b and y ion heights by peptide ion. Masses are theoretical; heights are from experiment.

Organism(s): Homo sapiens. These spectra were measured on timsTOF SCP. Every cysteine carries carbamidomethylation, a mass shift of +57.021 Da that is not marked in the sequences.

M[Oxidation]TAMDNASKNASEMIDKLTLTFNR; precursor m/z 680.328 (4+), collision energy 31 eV
249.090 77 b2
320.127 42 b3
496.798 87 y8++
537.278 76 y4
610.854 100 y10++
650.362 44 y5
676.374 76 y11++
749.802 74 b14++
751.410 56 y6
864.494 94 y7

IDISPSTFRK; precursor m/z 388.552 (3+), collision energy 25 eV
229.118 100 b2
303.214 96 y2
368.211 13 y6++
411.727 95 y7++
450.282 78 y3
468.269 77 y8++
551.330 73 y4
638.362 68 y5
735.415 83 y6
822.447 74 y7

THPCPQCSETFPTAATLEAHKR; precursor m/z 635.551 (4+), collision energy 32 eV
239.114 61 b2
361.158 95 b6++
440.273 65 y3
441.173 98 b7++
496.197 61 b4
498.783 79 y9++
511.310 27 y4
593.250 38 b5
597.833 100 y11++
640.353 60 y5
671.367 36 y12++
721.309 48 b6
753.437 71 y6
829.928 61 y15++
854.484 79 y7
925.521 32 y8
996.559 56 y9
1194.659 11 y11